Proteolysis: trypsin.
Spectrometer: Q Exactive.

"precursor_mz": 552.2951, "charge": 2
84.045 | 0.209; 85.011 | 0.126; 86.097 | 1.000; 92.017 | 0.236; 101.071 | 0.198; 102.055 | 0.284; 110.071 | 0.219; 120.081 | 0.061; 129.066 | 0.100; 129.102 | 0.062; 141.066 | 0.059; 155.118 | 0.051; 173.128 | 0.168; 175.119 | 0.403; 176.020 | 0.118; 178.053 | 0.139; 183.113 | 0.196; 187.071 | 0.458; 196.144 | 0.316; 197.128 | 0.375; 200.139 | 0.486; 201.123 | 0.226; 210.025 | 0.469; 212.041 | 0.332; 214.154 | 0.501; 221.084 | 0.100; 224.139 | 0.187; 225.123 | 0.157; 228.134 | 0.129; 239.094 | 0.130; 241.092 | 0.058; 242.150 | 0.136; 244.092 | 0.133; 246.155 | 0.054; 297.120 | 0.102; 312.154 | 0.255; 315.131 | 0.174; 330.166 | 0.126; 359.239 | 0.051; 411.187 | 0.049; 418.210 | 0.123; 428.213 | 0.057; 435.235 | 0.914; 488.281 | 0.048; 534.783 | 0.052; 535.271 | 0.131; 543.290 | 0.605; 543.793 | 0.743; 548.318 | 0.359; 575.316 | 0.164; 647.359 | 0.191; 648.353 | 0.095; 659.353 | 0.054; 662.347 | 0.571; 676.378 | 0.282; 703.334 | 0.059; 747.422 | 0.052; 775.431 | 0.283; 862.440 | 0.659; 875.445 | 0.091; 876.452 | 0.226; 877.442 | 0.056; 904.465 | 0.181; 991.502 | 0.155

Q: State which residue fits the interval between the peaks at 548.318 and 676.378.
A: Delta = 128.060; match: glutamine (Q) (residue mass 128.059).

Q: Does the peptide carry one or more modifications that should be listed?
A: No, none to report.

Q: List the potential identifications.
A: QLGEQLPYR (0.99)

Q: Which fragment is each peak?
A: immonium E-H2O at 84.045, immonium L/I at 86.097, a1 at 101.071, immonium E at 102.055, y1 at 175.119, internal-GE at 187.071, a2 at 214.154, b2-H2O at 224.139, b2-NH3 at 225.123, b2 at 242.150, internal-GEQ-H2O at 297.120, internal-GEQ at 315.131, b4-NH3 at 411.187, y3-NH3 at 418.210, b4 at 428.213, y3 at 435.235, precursor-H2O++ at 543.290, precursor-H2O++ 13C at 543.793, y4 at 548.318, y5-NH3 at 659.353, y5 at 676.378, y7 at 862.440

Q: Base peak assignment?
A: m/z 86.097 is immonium L/I: the immonium ion of leucine or isoleucine.